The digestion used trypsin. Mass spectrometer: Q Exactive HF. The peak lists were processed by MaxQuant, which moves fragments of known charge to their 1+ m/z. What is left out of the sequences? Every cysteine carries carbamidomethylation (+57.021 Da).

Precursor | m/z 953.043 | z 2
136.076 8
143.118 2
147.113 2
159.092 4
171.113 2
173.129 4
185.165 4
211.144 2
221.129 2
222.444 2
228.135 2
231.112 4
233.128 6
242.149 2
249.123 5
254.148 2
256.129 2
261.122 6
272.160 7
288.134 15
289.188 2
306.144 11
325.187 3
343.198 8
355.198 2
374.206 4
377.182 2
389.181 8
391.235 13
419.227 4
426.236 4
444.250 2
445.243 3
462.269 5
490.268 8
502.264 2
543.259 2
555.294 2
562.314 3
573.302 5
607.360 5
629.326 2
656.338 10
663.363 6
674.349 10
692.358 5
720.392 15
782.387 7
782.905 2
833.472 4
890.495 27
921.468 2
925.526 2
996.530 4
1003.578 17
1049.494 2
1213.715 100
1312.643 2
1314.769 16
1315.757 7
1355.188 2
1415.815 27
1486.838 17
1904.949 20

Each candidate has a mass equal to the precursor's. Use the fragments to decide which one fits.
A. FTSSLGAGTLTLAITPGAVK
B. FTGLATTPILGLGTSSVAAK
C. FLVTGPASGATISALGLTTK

Choice B (FTGLATTPILGLGTSSVAAK).

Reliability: fairly high
Fragment matches:
143.118	int. GL-CO
147.113	y1
171.113	int. GL
211.144	int. PI
221.129	a2
228.135	int. GLG
231.112	b2-H2O
242.149	int. GLA
249.123	b2
272.160	y3-NH3
288.134	b3-H2O
289.188	y3
306.144	b3
343.198	int. TGLA
391.235	a4
419.227	b4
462.269	a5
490.268	b5
562.314	y6
573.302	b6-H2O
607.360	y13²⁺
663.363	y7
674.349	b7-H2O
692.358	b7
720.392	y8
833.472	y9
890.495	y10
1003.578	y11
1213.715	y13
1314.769	y14
1415.815	y15
1486.838	y16